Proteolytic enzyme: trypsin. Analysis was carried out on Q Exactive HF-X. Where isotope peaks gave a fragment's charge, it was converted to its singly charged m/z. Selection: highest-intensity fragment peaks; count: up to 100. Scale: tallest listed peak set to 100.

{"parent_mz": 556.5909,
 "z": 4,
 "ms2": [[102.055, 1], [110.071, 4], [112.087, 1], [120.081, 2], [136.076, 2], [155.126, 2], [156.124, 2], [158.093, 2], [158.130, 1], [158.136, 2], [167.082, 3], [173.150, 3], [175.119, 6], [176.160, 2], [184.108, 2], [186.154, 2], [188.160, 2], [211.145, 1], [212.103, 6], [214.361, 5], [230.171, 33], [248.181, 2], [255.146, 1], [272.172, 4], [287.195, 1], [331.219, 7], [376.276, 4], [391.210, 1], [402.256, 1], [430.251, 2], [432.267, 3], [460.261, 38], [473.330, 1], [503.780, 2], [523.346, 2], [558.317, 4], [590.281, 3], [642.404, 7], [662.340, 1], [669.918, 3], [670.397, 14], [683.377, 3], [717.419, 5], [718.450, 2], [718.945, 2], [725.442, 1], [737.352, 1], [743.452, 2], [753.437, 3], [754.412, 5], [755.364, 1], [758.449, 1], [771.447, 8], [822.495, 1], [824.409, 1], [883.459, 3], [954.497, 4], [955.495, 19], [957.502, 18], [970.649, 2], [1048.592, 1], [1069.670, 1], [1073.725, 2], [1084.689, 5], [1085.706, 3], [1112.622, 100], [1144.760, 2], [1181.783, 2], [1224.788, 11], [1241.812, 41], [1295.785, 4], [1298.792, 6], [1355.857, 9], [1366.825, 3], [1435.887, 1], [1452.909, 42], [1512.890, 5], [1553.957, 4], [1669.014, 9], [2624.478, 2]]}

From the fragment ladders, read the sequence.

At charge 4+, a precursor m/z of 556.5909 gives a neutral mass of 2222.334 Da.

y ladder (C-terminus first), start = water + proton (19.018):
y1 175.119: +156.101 = R
y2 272.172: +97.053 = P
y? 1073.725: +801.553 = a gap, left open
y? 1144.760: +71.035 = A
y? 1241.812: +97.052 = P
y? 1355.857: +114.045 = N
y? 1452.909: +97.052 = P
y? 1553.957: +101.048 = T
Final y -> MH+: 669.38 = a gap, left open

b ions in order from the N-terminus, measured from a proton (1.007):
b1 331.219: +330.212 = T with the terminal +229.16
b2 460.261: +129.042 = E
b4 670.397: +210.136 = a gap that may be L/I + P (this step gives no order)
b5 771.447: +101.050 = T

These steps get as far as (tmt)-TE(210.136 Da)TPNPA(801.553 Da)PR, leaving the gaps open.

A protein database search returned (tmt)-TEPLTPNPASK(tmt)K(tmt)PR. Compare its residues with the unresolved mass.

210.136 = PL (calculated 210.137)
801.553 = SK(tmt)K(tmt) (calculated 801.548)
Its calculated mass is 2222.336 Da, and the precursor gives 2222.334.

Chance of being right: 99%
Explained peaks:
1452.909 y9
1241.812 y7
460.261 b2
230.171 cleaved tag
670.397 b4
1224.788 y7-NH3
1355.857 y8
771.447 b5
331.219 b1
642.404 a4
175.119 y1
1553.957 y10
272.172 y2
432.267 a2
669.918 y8-NH3++
753.437 b5-H2O
718.945 y9-NH3++ M+1
1144.760 y6
743.452 a5
718.450 y9-NH3++
970.649 PASK(tmt)K(tmt) internal
158.093 y1-NH3
1073.725 y5
1435.887 y9-NH3
112.087 immonium R-NH3
255.146 y2-NH3
102.055 immonium E